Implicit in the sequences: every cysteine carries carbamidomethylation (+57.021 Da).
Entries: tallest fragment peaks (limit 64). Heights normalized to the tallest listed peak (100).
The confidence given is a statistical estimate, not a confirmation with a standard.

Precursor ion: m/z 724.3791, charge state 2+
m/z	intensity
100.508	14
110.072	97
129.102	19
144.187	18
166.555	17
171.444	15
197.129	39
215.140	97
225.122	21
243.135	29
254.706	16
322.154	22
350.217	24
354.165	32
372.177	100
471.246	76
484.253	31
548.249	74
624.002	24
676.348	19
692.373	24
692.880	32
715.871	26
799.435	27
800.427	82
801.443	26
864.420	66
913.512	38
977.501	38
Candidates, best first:
  EIEVLSTKPEM[Oxidation]R	0.99
Monoisotopic mass: 1446.7388 Da
Mass error: +3.3 ppm
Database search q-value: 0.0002
Protein: Large ribosomal subunit protein bL31 (rpmE, P66185)
Protein's organism: Helicobacter pylori
Residues the ladder does not order: E1-I2, S6-T7, P9-E10, M11-R12
Identified fragments: 372.177 (b3) | 215.140 (a2) | 800.427 (y7-CH4SO) | 471.246 (b4) | 548.249 (y4) | 864.420 (y7) | 913.512 (y8-CH4SO) | 977.501 (y8) | 692.880 (prec-CH4SO^2+ isotope) | 354.165 (b3-H2O) | 484.253 (y4-CH4SO) | 243.135 (b2) | 715.871 (prec-NH3^2+) | 692.373 (prec-CH4SO^2+) | 322.154 (y2) | 225.122 (b2-H2O) | 676.348 (y5)

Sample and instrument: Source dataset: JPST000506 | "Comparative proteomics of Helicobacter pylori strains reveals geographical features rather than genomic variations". Sample conditions: organism: Helicobacter pylori. Proteolytic enzyme: trypsin.